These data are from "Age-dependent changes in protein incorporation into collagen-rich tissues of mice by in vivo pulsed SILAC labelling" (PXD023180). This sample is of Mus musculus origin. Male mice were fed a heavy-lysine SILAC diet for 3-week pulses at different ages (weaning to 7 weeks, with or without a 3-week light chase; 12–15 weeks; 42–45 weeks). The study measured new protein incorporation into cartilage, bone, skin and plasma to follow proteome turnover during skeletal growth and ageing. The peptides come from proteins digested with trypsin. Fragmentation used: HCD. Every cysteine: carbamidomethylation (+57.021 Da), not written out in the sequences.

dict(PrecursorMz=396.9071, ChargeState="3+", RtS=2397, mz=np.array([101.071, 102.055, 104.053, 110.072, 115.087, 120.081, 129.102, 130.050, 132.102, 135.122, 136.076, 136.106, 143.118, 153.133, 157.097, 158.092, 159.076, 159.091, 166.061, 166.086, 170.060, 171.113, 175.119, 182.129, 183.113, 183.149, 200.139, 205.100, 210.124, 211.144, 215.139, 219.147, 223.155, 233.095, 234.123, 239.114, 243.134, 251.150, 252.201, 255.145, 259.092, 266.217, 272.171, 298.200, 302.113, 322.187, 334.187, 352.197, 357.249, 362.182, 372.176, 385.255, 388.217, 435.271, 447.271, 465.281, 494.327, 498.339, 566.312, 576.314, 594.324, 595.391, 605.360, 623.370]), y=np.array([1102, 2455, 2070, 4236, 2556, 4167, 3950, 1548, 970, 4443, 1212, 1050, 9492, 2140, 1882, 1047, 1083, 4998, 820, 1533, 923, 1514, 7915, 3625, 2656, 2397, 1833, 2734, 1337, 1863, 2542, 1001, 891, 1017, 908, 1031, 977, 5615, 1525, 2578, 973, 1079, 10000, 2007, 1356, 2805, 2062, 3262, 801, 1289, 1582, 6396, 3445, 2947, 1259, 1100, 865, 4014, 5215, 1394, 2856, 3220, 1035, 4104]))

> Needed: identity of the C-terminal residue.
Arginine (R)

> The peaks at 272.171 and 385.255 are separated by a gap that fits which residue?
The gap is 113.084, which matches leucine or isoleucine (L/I), residue mass 113.084.

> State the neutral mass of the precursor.
1187.699 Da [(m/z − 1.00728) × 3].

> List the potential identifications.
1. LHTLEPLIPR [0.99]

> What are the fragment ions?
E immonium 102.055
H immonium 110.072
y1-NH3 158.092
y1 175.119
a2 223.155
b2 251.150
y2-NH3 255.145
y2 272.171
y5^2+ 298.200
b3-H2O 334.187
b3 352.197
y3 385.255
b4-H2O 447.271
b4 465.281
y4 498.339
b5-H2O 576.314
b5 594.324
y5 595.391

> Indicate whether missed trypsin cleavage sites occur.
No missed cleavages.

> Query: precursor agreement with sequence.
Calc. m/z 396.9082, error -2.7 ppm.

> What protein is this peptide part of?
Scaffold protein ILK (Ilk, O55222), residues 308 to 317.